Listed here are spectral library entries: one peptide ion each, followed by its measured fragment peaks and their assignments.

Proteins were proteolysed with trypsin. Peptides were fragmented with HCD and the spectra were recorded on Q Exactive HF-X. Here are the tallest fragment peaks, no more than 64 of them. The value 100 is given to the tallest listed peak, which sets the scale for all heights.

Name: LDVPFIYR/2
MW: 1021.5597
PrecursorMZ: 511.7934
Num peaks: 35
120.08 3 imm F
129.10 2
131.08 1
147.11 2
157.14 2
159.08 2
169.14 1 VP-CO internal
175.12 6 y1
183.12 5
197.13 1 VP internal
201.13 14 a2
217.14 7 PF-CO internal
229.12 40 b2
233.17 2 FI-CO internal
245.13 8 PF internal
248.16 1
261.16 1 FI internal
282.19 2
300.94 2
321.16 2 y2-NH3
328.19 3 b3
338.19 4 y2
348.20 33 y5^2+
358.22 3 PFI internal
361.25 1
397.74 2 y6^2+
434.25 2 y3-NH3
451.27 11 y3
598.34 18 y4
603.38 2
678.37 4 y5-NH3
695.40 100 y5
750.45 3
794.47 13 y6
909.49 9 y7
Assignment confidence: 99%

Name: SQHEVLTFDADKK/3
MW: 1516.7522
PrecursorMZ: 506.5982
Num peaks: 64
105.07 17
110.07 27 imm H
120.08 100 imm F
129.10 67 y1-H2O
130.09 12 y1-NH3
136.08 17
147.11 23 y1
181.06 7
187.07 5 DA internal
199.07 6 b2-NH3
215.14 5 LT internal
216.10 15 b2
221.13 21 TF-CO internal
226.12 12
231.14 6 y4^2+
235.11 5 FD-CO internal
244.13 15 DK internal
249.13 6 TF internal
249.16 19
257.20 8 y2-H2O
263.11 15 FD internal
267.11 17 HE internal
275.21 58 y2
277.14 27
288.66 5 y5^2+
300.92 6
333.69 21
335.15 8 b3-H2O
348.17 7 HEV-H2O internal
353.16 13 b3
362.19 18 y6^2+
364.16 9 TFD internal
366.18 13 HEV internal
390.24 12 y3
398.24 29
412.72 13 y7^2+
449.17 9 FDAD internal
461.28 34 y4
479.27 7 HEVL internal
482.21 50 b4
497.27 9
500.59 5 parent-H2O^3+
520.25 6 b9-H2O^2+
553.28 10 a5
558.30 6 y5-H2O
562.30 5
563.27 5 b5-H2O
574.31 8 y10-H2O^2+
576.31 77 y5
581.27 82 b5
595.29 10
651.85 18 y11^2+
658.40 13
666.35 6
682.32 6
694.36 35 b6
696.34 6
723.38 63 y6
737.37 38
777.40 20 b7-H2O
795.41 17 b7
824.43 42 y7
900.43 10
937.51 6 y8
Assignment confidence: 99%

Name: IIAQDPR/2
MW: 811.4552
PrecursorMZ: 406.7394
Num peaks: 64
104.05 3
110.07 12
112.09 3 imm R-NH3
129.10 7
130.09 2
136.08 3
147.11 3
157.14 18 IA-CO internal
159.09 2
160.08 3
170.06 3
173.13 2
174.99 5
175.12 16 y1
183.08 2
185.13 6 IA internal
199.18 50 a2
200.11 2 AQ internal
225.10 2
227.18 14 b2
244.10 2 QD internal
249.16 2
253.00 3
253.10 9
255.15 4 y2-NH3
272.18 100 y2
298.11 2
313.69 7
314.19 21
315.13 7 AQD internal
340.20 9
348.21 8
348.71 50
352.68 5
388.71 5
389.20 3
397.22 8
397.71 13
416.71 2
428.24 2
429.24 2
452.23 2
495.76 3
496.26 4
507.75 2
508.25 2
515.26 3 y4
517.26 4
529.32 3
530.32 6
541.33 3
542.33 6
559.36 2
567.29 6
581.26 2
586.30 43 y5
618.31 2
626.37 3
627.37 8
655.34 3
682.31 2
699.39 9 y6
704.36 2
714.40 2
Assignment confidence: 95%